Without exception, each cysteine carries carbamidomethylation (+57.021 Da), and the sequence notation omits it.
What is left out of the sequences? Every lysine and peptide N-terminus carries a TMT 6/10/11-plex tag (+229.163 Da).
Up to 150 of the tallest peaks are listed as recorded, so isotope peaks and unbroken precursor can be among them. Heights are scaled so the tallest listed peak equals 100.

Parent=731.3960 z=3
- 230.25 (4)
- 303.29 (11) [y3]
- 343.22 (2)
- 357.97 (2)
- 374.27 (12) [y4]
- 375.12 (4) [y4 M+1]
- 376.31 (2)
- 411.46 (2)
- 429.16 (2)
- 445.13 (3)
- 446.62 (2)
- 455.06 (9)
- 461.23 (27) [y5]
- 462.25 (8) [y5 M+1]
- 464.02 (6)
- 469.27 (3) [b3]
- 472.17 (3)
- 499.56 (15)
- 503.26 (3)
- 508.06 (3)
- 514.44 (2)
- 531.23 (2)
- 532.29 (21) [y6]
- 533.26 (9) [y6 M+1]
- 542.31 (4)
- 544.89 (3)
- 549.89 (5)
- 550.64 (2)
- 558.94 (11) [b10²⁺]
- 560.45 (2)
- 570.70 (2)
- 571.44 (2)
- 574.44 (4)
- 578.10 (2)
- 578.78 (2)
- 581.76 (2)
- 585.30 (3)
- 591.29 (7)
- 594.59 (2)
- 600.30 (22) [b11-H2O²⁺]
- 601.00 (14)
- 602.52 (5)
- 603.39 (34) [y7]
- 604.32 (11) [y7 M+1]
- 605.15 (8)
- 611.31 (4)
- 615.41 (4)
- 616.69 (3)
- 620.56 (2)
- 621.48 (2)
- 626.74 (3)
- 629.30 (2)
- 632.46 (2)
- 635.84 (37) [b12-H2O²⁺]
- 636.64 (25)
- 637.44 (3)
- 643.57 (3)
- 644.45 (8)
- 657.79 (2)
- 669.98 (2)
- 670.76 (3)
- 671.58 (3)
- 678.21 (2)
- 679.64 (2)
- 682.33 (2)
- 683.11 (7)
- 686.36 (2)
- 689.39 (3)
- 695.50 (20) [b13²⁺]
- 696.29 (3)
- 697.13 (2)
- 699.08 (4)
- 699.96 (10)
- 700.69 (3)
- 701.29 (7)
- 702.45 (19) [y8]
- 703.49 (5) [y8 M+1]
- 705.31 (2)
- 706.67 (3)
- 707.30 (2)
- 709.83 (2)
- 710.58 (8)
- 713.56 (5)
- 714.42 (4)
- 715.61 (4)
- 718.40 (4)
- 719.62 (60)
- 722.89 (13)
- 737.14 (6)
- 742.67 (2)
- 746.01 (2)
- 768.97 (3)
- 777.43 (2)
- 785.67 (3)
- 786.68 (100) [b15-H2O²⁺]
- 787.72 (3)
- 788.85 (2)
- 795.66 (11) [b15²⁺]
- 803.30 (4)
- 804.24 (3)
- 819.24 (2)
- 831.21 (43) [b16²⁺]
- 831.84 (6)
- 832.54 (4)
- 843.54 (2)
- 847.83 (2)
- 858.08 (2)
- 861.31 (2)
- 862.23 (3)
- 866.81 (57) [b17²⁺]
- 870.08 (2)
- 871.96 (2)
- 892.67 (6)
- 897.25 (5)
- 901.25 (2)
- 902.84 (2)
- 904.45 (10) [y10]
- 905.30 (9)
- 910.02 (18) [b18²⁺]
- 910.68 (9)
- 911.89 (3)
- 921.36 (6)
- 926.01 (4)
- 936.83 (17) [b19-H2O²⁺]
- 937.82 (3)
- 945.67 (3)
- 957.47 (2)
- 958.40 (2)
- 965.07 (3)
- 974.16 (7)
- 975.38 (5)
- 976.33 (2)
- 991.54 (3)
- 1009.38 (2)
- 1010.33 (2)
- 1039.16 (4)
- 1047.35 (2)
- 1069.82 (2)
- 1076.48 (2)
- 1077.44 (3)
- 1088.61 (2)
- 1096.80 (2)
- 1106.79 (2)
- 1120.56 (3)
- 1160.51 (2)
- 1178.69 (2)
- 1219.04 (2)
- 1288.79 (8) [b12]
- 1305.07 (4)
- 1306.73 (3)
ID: APATTATTATTATTVAASAGAR
Confidence: very strong, 99%
Lower-ranked matches: n/a
Modified residues: only the fixed ones; Formula: C88[13C]4H159N26[15N]O34; Theoretical neutral mass: 2191.1647 Da; Mass error: +0.7 ppm; Intensity explained: 50%; Backbone bonds with an ion: 10 of 21; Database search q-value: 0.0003; Protein: Calponin-homology (CH) domain-containing protein (PAPYR_6166, A0ABQ8UG26); Precursor neutral mass: 2191.166 Da; Order not shown by the fragments: A1-A3, T4-T10, T11-A12, G20-R22

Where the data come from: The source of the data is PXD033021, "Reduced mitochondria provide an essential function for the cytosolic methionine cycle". The sample was sourced from Paratrimastix pyriformis. Experimental condition: material: cells; tmt channels: differential centrifugation subcellular fractions (LOPIT). The protein sample was treated with trypsin for digestion. Note that the data were acquired on Orbitrap Fusion with CID fragmentation. Expect fragment mass errors of up to 0.5 m/z.